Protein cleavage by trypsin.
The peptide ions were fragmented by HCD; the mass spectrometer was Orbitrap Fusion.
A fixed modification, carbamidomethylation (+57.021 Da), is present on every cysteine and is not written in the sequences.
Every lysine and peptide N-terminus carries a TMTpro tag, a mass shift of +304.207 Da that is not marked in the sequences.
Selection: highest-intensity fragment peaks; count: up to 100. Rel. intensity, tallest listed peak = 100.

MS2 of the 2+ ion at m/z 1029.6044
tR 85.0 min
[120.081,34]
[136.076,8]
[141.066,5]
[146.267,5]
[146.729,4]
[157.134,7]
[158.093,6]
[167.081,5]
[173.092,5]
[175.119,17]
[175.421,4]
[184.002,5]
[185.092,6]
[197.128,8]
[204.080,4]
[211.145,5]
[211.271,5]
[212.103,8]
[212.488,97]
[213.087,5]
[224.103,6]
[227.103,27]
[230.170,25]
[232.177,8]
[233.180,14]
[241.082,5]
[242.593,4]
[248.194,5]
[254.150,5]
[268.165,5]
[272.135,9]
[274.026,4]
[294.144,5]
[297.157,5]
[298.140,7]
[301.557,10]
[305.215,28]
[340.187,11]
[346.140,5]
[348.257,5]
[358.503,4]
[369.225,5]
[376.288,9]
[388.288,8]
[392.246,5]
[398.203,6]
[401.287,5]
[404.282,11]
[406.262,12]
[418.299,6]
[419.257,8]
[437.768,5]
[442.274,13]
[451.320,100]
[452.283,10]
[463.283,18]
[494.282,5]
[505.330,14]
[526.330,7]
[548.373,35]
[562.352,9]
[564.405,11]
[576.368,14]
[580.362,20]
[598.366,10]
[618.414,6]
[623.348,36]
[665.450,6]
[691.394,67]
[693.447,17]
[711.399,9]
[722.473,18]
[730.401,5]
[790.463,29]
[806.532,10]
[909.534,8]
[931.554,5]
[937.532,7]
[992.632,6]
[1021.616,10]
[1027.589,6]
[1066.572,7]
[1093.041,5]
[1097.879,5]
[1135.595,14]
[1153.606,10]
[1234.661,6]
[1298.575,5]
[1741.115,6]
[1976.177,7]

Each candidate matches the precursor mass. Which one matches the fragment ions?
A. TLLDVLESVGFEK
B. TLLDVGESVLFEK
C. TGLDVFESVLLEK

Option: C; peptide: TGLDVFESVLLEK. Matched b and y ions: 3 for A, 3 for B and 13 for C.

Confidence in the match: secure, 99%
Identified fragments: imm. F at 120.081; whole tag at 305.215; b1 at 406.262; y1 at 451.320; b2 at 463.283; a3 at 548.373; y2-H2O at 562.352; b3 at 576.368; y2 at 580.362; b4 at 691.394; y3 at 693.447; b5 at 790.463; y4 at 806.532; a6 at 909.534; b6 at 937.532; y6 at 992.632; b7 at 1066.572; b8-H2O at 1135.595; b8 at 1153.606; b9-H2O at 1234.661